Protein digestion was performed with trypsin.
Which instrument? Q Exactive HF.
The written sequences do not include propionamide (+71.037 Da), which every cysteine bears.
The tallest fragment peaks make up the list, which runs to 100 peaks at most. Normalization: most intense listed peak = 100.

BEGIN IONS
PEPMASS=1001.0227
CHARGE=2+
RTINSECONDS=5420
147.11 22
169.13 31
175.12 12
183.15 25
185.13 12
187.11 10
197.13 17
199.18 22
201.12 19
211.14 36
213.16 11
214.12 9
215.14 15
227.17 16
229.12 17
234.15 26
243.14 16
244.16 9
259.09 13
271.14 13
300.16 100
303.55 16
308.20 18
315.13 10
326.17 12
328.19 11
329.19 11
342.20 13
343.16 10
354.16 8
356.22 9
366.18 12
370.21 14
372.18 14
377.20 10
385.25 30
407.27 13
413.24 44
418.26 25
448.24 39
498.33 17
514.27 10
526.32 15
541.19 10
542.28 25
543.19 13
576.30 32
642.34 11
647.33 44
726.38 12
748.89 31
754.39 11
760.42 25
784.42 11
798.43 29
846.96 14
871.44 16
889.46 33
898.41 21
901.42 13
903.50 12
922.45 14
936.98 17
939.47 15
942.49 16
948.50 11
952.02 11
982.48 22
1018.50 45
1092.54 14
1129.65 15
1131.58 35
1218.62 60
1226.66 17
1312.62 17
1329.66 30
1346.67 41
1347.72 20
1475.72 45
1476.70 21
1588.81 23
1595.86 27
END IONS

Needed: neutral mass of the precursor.
The neutral mass is 2000.031 Da, from (m/z − 1.00728) × 2.

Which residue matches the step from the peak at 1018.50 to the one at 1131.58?
Gap of 113.08 observed, consistent with residue mass 113.08 for leucine or isoleucine (L/I).

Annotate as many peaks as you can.
147.11 y1 +K, 234.15 y2 +S, 377.20 y3 +E[Methyl], 448.24 y4 +A, 576.30 y5 +Q, 647.33 y6 +A, 760.42 y7 +L, 889.46 y8 +E, 1018.50 y9 +E, 1131.58 y10 +L, 1218.62 y11 +S, 1346.67 y12 +Q, 1475.72 y13 +E, 1588.81 y14 +L, 185.13 b2 +LA, 300.16 b3 +D, 413.24 b4 +L, 526.32 b5 +L, 871.44 y8-H2O, 1329.66 y12-NH3, 385.25 a4, 498.33 a5, 199.18 int LL-CO, 201.12 int SL, 215.14 int LE-CO, 227.17 int LL, 229.12 int DL, 243.14 int LE, 259.09 int EE, 271.14 int AQA, 342.20 int DLL, 343.16 int QAE[Methyl], 354.16 int LEE-H2O, 356.22 int LLE, 372.18 int LEE

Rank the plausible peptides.
1) LADLLEQSLEELAQAE[Methyl]SK (0.90)